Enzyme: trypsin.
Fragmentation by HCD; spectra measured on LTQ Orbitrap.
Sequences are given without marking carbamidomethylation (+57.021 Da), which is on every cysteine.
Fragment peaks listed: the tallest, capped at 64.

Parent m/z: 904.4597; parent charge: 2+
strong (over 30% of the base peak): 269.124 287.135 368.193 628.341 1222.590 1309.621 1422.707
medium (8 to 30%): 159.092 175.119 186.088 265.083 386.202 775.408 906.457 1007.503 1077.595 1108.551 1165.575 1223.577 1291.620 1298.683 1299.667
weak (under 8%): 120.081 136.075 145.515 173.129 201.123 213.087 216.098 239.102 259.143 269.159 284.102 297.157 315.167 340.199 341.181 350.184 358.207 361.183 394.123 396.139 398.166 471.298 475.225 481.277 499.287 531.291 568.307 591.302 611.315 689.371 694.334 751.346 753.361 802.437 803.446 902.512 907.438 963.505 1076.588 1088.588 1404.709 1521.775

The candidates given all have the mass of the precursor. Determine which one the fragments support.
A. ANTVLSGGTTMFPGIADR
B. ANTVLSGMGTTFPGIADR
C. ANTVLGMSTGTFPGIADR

Option A. Looking at matched b and y ions, we get 17 for A, 14 for B and 12 for C.

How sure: 0.99
Matched peaks:
ion	m/z
y1	175.119
y3	361.183
y5	531.291
y6	628.341
y7	775.408
y8	906.457
y9	1007.503
y10	1108.551
y11	1165.575
y12	1222.590
y13	1309.621
y14	1422.707
y15	1521.775
b2	186.088
b3	287.135
b4	386.202
b5	499.287
y6-NH3	611.315
y13-H2O	1291.620
y14-H2O	1404.709
b3-H2O	269.124
b4-H2O	368.193
b5-H2O	481.277
b6-H2O	568.307
a3	259.143
a4	358.207
int TV-CO	173.129
int TV	201.123
int NT	216.098
int NTV-H2O	297.157
int NTV	315.167
imm F	120.081